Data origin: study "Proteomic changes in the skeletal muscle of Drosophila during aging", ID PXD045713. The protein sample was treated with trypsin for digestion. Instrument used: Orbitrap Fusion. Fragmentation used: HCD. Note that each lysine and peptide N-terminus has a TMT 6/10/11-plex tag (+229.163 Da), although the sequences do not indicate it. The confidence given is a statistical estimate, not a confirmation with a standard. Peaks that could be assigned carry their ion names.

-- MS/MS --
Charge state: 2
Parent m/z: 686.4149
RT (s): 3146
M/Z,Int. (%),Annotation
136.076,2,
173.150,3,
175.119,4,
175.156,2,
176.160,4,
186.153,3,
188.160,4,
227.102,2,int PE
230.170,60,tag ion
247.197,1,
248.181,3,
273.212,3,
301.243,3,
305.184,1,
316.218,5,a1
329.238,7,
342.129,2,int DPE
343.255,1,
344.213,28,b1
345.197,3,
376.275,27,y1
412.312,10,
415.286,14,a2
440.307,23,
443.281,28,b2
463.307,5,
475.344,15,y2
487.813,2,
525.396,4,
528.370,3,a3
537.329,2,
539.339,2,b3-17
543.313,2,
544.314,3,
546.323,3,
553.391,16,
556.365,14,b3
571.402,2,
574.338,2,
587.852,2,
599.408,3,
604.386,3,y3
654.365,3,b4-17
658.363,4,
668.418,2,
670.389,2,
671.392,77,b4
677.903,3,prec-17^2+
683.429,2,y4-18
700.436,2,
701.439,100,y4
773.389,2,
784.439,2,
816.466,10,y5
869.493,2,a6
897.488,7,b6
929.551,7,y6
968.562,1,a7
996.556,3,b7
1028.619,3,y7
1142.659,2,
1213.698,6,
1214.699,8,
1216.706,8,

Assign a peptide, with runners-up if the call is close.
NVIDPEVK, 0.99

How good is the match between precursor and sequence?
The theoretical m/z is 686.4160, which gives an error of -1.6 ppm.

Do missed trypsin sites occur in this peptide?
Zero missed sites.

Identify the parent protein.
Bifunctional glutamate/proline--tRNA ligase (GluProRS, P28668), residues 1070 to 1077; number of other genes with the same peptide: 1.